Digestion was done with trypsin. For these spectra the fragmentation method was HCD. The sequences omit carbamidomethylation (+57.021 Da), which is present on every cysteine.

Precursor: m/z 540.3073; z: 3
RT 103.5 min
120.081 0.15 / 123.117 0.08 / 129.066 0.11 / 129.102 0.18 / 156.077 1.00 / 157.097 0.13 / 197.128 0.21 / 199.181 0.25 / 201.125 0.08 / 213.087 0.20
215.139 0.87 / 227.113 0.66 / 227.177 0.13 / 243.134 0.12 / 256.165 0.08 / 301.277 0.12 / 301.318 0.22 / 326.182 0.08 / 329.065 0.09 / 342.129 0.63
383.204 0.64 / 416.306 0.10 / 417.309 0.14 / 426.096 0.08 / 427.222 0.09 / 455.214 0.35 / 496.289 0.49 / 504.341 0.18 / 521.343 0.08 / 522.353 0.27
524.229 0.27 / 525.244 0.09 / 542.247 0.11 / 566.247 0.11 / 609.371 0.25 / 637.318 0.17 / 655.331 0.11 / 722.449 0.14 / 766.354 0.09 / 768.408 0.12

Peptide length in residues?
Length: 15 residues.

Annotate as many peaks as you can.
int(GV-CO) = 129.102, y1 = 156.077, int(GV) = 157.097, int(IL-CO) = 199.181, int(IS) = 201.125, int(PD) = 213.087, a2 = 215.139, y2 = 227.113, int(IL) = 227.177, b2 = 243.134, y3 = 326.182, int(PDE) = 342.129, y4 = 383.204, a4 = 427.222, b4 = 455.214, y5 = 496.289, int(PDEIS) = 542.247, b5-H2O = 566.247, y6 = 609.371, int(PDEISI) = 655.331, y7 = 722.449, b7-H2O = 766.354

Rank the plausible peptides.
EIPDEISILLLGVAH
How sure: 99%

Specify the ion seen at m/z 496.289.
The signal at m/z 496.289 is annotated y5: the last 5 residues (LGVAH), charge 1+.

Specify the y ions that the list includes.
y1, y2, y3, y4, y5, y6 and y7.